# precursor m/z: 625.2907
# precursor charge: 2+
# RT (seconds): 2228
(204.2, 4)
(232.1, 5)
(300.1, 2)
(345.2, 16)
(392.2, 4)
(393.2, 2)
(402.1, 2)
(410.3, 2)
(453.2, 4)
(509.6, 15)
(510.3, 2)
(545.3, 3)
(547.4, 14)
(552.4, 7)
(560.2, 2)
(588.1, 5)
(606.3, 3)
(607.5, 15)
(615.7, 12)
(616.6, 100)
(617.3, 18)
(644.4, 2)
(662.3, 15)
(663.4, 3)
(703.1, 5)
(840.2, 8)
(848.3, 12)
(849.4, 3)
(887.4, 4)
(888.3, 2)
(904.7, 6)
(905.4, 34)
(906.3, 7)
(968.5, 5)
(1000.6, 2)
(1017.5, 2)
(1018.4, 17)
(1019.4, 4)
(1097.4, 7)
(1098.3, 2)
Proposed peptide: C[Carbamidomethyl]ALGWDHQEK[Label:13C(6)] (0.99)
Chemical formula: C47[13C]6H78N16O17S | Theoretical neutral mass: 1248.5653 Da | Precursor error: +1.2 ppm | Explained intensity: 86% | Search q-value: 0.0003 | From protein: Src substrate cortactin (Cttn, Q60598) | Species: Mus musculus | Neutral mass: 1248.567 Da | Order not fixed by the main ion series: none
Peak identities: 616.6 (p-H2O^2), 905.4 (y7), 617.3 (p-NH3^2), 1018.4 (y8), 345.2 (b3), 509.6 (y8^2), 662.3 (y5), 547.4 (y4), 848.3 (y6), 840.2 (b7), 1097.4 (b9), 906.3 (y7 13C), 232.1 (b2), 703.1 (b6), 968.5 (b8), 588.1 (b5), 453.2 (y7^2), 392.2 (y3-H2O), 887.4 (y7-H2O), 1019.4 (y8 13C), 204.2 (a2), 849.4 (y6 13C), 663.4 (y5 13C), 545.3 (y9^2), 1000.6 (y8-H2O), 1098.3 (b9 13C), 560.2 (a5), 402.1 (b4), 410.3 (y3), 644.4 (y5-H2O)

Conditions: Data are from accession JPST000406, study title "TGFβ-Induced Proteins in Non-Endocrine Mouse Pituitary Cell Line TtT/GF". The biological material was derived from Mus musculus. Recorded for this sample: strain: TtT/GF; material: cultured cells; silac mix: vehicle (light) and SB431542 TGFβ receptor I inhibitor (heavy); fraction: fraction 8. The enzyme used for digestion was trypsin. Which instrument? LTQ Orbitrap. Fragment m/z values are accurate only to about 0.5.